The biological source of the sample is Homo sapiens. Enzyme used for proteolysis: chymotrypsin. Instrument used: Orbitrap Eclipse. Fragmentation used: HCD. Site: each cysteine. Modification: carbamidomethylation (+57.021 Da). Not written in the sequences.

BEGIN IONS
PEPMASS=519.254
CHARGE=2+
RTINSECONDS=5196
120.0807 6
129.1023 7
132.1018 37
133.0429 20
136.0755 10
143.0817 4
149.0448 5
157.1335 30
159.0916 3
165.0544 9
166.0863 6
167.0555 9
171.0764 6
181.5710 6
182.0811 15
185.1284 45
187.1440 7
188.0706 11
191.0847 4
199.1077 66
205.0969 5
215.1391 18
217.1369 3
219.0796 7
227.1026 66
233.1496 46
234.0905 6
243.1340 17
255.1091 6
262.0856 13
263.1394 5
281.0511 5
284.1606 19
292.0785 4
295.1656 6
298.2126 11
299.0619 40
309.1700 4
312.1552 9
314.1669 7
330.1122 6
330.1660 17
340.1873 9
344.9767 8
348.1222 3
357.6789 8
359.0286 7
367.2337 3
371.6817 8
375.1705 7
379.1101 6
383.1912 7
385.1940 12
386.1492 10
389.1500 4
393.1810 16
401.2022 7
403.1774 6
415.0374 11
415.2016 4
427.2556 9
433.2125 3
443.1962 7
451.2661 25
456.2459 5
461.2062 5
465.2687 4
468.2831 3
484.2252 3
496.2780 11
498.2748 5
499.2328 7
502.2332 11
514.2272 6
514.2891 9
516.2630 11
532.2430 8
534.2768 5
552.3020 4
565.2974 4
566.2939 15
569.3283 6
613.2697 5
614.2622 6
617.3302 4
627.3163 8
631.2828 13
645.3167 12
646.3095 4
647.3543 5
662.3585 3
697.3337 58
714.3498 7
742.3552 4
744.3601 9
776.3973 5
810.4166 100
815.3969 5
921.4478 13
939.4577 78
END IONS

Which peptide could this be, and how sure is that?
LALESMCTL, 0.99

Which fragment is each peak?
y1 (132.1018), immonium C(cam) (133.0429), a2 (157.1335), b2 (185.1284), y2-18 (215.1391), y2 (233.1496), b3 (298.2126), int(LES-18) (312.1552), int(ESM-18) (330.1122), int(LES) (330.1660), int(ESM) (348.1222), y3-18 (375.1705), int(SMC) (379.1101), y3 (393.1810), int(ALES) (401.2022), b4 (427.2556), int(LESM) (461.2062), b5-18 (496.2780), b5 (514.2891), b6-18 (627.3163)

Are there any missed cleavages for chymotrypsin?
2 skipped, after L1 and L3.

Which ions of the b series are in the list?
b2, b3, b4 and b5.

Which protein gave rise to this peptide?
AP-2 complex subunit alpha-1 (AP2A1, O95782), residues 348 to 356; the same sequence is also encoded elsewhere (other genes: 1).

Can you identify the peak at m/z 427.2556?
The ion observed at m/z 427.2556 is b4. It represents the first 4 residues (LALE), charge 1+.